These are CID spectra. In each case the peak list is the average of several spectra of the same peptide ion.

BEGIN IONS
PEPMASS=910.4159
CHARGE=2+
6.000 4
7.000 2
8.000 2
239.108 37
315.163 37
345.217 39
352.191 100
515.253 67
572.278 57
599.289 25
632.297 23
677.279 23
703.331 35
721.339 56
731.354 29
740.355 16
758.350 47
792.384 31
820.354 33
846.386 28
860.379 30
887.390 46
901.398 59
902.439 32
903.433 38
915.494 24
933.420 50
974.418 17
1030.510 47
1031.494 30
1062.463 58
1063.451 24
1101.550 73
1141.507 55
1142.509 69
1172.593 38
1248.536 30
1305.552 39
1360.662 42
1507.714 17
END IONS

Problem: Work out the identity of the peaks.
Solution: 731.354 y7 | 846.386 y8 | 933.420 y9 | 1062.463 y10 | 1248.536 y11 | 1305.552 y12 | 239.108 b2 | 352.191 b3 | 515.253 b4 | 572.278 b5 | 758.350 b6 | 887.390 b7 | 974.418 b8 | 740.355 b6-H2O | 901.398 precursor-H2O++ | 1063.451 y10 iso1

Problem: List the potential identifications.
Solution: THLYGWESDAAVEDAR 0.99

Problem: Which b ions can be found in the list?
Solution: b2, b3, b4, b5, b6, b7 and b8.

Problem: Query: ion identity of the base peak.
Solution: That peak, m/z 352.191, is b3: the first 3 residues (THL), charge 1+.

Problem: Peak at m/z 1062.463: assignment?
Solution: The ion observed at m/z 1062.463 is y10. It represents the last 10 residues (ESDAAVEDAR), charge 1+.